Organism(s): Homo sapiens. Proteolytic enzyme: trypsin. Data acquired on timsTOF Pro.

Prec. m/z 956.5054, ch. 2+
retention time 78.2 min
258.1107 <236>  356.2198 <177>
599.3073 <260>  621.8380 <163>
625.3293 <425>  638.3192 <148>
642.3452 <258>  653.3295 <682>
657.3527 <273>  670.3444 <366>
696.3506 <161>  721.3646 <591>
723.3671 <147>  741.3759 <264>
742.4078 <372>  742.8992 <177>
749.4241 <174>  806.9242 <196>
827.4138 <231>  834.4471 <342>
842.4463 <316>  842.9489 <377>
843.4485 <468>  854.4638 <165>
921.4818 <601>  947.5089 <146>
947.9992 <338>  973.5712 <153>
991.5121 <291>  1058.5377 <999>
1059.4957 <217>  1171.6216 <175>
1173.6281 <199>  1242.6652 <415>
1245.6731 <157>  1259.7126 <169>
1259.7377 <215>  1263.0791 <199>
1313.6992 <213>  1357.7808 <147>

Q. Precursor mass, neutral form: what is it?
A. The m/z less the proton mass (1.00728), all multiplied by 2, is 1910.996 Da.

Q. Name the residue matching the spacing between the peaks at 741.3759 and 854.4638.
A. A residue mass of 113.0841, that of leucine or isoleucine (L/I), matches the observed gap of 113.0879.

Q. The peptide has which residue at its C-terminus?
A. The residue is arginine (R).

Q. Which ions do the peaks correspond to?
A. 721.3646: y6, 834.4471: y7, 921.4818: y8, 1058.5377: y9, 1171.6216: y10, 1242.6652: y11, 621.8380: y11 2+, 1313.6992: y12, 657.3527: y12 2+, 742.4078: y14 2+, 806.9242: y15 2+, 842.4463: y16 2+, 599.3073: b6, 670.3444: b7, 741.3759: b8, 854.4638: b9, 991.5121: b10, 723.3671: b8-H2O, 1173.6281: b12-H2O, 642.3452: a7, 947.5089: parent-H2O 2+, 947.9992: parent-NH3 2+, 258.1107: internal-AEG, 842.9489: y16 2+ isotope, 843.4485: y16 2+ 2nd isotope

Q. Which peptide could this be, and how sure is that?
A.
1. VEAEGLAALHSLTAC[+71.0371]LSR, probability 0.99

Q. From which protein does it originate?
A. MMS19 nucleotide excision repair protein homolog (MMS19, Q96T76), residues 317 to 334.

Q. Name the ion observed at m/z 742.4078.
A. Peak m/z 742.4078 -> y14 2+: the last 14 residues (GLAALHSLTACLSR), charge 2+.